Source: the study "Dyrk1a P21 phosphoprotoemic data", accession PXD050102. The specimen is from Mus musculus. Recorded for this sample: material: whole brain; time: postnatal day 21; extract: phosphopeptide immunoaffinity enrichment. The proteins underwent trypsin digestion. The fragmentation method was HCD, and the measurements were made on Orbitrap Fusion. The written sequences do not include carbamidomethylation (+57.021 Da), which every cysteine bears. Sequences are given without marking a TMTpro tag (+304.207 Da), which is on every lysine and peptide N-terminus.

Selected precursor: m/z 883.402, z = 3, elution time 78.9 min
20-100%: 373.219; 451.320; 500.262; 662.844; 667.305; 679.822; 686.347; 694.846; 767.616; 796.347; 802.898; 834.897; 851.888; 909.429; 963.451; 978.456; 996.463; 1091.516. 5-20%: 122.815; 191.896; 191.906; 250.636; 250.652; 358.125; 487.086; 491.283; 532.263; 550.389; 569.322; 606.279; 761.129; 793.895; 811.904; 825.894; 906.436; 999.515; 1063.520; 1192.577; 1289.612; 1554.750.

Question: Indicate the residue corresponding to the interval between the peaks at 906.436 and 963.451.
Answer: The spacing comes out at 57.015. That corresponds to glycine (G), residue mass 57.021.

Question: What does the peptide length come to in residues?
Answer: The peptide has 21 residues.

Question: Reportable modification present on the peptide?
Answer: Affirmative: phosphorylation on S9.

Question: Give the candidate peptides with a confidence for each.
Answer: SCDELSPVS[+79.9663]PTQGGYPSEPTR
Assignment confidence: 0.98
Alternatives: none

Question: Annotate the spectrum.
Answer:
ion	m/z
y3+	373.219
b3+	667.305
y13-H3PO4++	679.822
y6+	686.347
b4+	796.347
y8+	906.436
b5+	909.429
y9+	963.451
b6-H2O+	978.456
b6+	996.463
y10+	1091.516
b8+	1192.577
y12+	1289.612
y15-H3PO4+	1554.750

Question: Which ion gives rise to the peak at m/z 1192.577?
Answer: The peak at m/z 1192.577 belongs to b8+, i.e. the first 8 residues (SCDELSPV), charge 1+.

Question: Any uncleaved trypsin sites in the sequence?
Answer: Missed sites: 0.